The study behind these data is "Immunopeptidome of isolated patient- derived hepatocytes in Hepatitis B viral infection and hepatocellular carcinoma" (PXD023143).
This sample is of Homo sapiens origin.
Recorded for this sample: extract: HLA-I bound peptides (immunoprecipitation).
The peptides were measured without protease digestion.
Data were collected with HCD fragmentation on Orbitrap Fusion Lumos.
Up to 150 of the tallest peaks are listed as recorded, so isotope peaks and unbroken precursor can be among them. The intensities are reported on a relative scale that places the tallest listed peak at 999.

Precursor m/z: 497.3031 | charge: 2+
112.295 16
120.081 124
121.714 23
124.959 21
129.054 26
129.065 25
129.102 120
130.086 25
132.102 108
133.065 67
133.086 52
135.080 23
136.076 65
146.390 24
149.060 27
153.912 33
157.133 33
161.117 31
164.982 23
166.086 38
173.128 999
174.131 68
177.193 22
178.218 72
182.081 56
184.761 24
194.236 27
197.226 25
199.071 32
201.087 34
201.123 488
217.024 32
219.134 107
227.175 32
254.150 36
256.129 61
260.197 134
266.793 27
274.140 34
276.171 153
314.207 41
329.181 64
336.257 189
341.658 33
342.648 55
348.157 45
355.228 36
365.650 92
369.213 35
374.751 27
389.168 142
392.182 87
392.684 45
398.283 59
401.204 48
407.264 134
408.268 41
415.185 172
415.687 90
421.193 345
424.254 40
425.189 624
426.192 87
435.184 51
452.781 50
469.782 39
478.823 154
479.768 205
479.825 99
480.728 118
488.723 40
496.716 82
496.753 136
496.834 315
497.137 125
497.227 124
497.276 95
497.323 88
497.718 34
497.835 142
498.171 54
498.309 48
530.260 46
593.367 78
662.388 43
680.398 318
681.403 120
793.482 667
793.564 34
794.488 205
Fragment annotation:
m/z 132.102: y1 +L
m/z 260.197: y2 +K
m/z 407.264: y3 +F
m/z 593.367: y5 +SV
m/z 680.398: y6 +S
m/z 793.482: y7 +L
m/z 201.123: b2 +SL
m/z 314.207: b3 +L
m/z 662.388: y6-H2O
m/z 173.128: a2
m/z 227.175: int(LL)
m/z 256.129: int(SSV-H2O)
m/z 274.140: int(SSV)
m/z 276.171: int(FK)
m/z 120.081: immonium F
m/z 174.131: a2 13C
m/z 408.268: y3 13C
m/z 681.403: y6 13C
m/z 794.488: y7 13C
Best candidate: SLLSSVFKL (secure)
Modified residues: none
Taxon: Homo sapiens
Order not shown by the fragments: S1-L2, S5-V6